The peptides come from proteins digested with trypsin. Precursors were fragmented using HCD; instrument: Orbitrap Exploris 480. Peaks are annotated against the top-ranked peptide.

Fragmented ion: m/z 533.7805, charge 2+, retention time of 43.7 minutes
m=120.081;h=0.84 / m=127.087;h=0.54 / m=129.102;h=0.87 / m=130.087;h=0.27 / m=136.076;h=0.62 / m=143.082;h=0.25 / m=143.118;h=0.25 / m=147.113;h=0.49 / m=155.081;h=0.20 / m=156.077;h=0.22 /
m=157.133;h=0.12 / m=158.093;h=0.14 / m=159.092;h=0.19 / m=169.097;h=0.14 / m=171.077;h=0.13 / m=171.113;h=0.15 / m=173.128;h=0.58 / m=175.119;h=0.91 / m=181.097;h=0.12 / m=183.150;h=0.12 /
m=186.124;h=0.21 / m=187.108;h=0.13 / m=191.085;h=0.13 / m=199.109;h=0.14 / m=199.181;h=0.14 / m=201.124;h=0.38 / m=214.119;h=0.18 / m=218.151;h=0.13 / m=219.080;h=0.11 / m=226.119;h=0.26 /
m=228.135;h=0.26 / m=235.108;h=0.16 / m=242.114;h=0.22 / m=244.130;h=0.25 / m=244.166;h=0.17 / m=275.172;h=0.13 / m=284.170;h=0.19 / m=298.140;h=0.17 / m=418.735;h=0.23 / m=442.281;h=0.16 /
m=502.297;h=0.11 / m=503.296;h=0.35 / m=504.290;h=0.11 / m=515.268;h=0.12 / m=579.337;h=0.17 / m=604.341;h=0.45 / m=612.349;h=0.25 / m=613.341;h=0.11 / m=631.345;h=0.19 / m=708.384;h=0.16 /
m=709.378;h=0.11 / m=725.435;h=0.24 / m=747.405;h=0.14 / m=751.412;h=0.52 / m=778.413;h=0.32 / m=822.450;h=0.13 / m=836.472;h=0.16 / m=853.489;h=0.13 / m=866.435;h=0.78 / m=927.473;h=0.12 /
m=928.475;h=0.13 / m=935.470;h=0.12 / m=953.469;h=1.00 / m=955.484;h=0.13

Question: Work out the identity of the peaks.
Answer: y1 = 175.119, y4 = 503.296, y5 = 604.341, y6 = 751.412, y7 = 866.435, y8 = 953.469, b2 = 201.124, y1-NH3 = 158.093, b3-H2O = 298.140, a2 = 173.128, immonium F = 120.081

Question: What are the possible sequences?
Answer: ISDFTSIQR (confidence 99%)